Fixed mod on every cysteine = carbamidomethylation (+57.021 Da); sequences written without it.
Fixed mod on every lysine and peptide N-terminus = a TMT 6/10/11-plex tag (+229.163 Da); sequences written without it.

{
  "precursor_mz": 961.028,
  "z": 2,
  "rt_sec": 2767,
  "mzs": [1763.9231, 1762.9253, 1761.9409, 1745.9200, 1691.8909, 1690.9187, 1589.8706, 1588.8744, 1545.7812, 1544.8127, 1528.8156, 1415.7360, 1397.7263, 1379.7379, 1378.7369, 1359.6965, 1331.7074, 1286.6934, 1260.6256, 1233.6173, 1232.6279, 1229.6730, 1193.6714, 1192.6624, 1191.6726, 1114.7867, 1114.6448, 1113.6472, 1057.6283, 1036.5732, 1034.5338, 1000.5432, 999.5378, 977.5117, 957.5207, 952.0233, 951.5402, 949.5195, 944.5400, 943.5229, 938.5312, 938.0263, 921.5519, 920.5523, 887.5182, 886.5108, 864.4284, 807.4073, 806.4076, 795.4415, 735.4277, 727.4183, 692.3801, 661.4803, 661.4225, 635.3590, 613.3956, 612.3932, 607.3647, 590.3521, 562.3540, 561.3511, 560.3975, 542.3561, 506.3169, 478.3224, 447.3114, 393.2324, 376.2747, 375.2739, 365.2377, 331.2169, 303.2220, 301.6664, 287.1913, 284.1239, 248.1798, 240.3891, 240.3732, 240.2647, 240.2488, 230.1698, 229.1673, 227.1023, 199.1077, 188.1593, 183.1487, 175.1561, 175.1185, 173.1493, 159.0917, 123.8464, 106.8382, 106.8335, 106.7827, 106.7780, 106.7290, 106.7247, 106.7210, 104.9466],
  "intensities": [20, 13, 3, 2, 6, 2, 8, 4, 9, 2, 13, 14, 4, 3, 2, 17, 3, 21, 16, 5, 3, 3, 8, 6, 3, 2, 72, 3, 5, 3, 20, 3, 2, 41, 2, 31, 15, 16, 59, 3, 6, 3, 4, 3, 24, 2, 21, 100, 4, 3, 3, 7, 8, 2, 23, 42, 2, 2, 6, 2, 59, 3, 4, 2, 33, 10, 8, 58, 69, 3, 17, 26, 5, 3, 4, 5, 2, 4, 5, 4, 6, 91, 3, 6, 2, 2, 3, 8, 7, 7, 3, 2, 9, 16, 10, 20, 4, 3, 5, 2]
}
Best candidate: YIEGDGIGPEVWK (prob. 99%)
Mods: only the fixed ones; Molecular formula: C84[13C]8H139N17[15N]2O25; Matched intensity: 73%; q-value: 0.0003; Order taken from the database: P9-E10
Assignments: immonium W at 159.09, PE-CO internal at 199.11, PE internal at 227.10, intact tag at 230.17, GPE internal at 284.12, a1 at 365.24, y1 at 376.27, b1 at 393.23, a2 at 478.32, b2 at 506.32, y2 at 562.35, a3 at 607.36, b3 at 635.36, y3 at 661.42, b4 at 692.38, b5 at 807.41, b6 at 864.43, y5 at 887.52, y6 at 944.54, a7 at 949.52, parent-H2O(2+) at 952.02, b7 at 977.51, b8 at 1034.53, y7 at 1057.63, y8 at 1114.64, y9 at 1229.67, a10 at 1232.63, b10 at 1260.63, y10 at 1286.69, a11 at 1331.71, b11 at 1359.70, y11-H2O at 1397.73, y11 at 1415.74, y12 at 1528.82, b12 at 1545.78

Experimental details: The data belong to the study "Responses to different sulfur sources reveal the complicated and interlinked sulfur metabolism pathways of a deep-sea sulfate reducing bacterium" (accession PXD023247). The biological source of the sample is Oceanidesulfovibrio marinus. The digesting enzyme was trypsin. Mass spectrometer: Q Exactive Plus. Fragmentation method: HCD.